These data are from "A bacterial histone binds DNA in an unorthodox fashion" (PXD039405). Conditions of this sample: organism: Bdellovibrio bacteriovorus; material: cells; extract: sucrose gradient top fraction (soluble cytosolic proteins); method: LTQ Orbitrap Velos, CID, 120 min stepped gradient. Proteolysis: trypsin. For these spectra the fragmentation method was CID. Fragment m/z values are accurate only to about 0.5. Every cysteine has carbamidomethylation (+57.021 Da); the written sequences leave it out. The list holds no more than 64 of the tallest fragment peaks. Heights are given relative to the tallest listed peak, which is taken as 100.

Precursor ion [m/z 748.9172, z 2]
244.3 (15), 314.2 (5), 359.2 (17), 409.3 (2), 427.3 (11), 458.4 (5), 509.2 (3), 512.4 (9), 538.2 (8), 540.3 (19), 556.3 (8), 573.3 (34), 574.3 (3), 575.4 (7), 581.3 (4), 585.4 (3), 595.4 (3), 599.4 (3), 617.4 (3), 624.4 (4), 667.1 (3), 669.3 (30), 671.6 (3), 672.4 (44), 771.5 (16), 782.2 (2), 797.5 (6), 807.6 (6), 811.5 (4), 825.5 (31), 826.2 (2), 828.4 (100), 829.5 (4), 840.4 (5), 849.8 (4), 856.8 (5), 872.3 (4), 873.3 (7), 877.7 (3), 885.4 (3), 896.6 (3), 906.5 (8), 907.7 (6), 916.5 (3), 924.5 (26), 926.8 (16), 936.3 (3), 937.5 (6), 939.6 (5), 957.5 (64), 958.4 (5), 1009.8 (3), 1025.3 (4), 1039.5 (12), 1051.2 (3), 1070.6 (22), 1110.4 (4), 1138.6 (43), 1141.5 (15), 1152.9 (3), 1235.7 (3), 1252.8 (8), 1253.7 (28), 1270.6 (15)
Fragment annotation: {"y2": 244.3, "y3": 359.2, "y4": 458.4, "y5": 573.3, "y6": 672.4, "y7": 771.5, "y8": 828.4, "y9": 957.5, "y10": 1070.6, "y11": 1141.5, "y12": 1270.6, "b4": 427.3, "b5": 540.3, "b6": 669.3, "b8": 825.5, "b9": 924.5, "b10": 1039.5, "b11": 1138.6, "b12": 1253.7, "y5-NH3": 556.3, "y8-NH3": 811.5, "b4-H2O": 409.3, "b8-H2O": 807.6, "b9-H2O": 906.5, "b12-H2O": 1235.7, "a5": 512.4, "a8": 797.5, "y5+i": 574.3, "y8+i": 829.5, "b9-H2O+i": 907.7, "y9+i": 958.4}
Rank 1: LLEALEGVVDVDPK (very high, 99%)
PTMs: none; Chemical formula: C67H113N15O23; Calculated mass: 1495.8134 Da; Intensity explained: 81%; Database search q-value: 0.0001; Organism: Bdellovibrio bacteriovorus; Neutral mass: 1495.820 Da; Order not shown by the fragments: P13-K14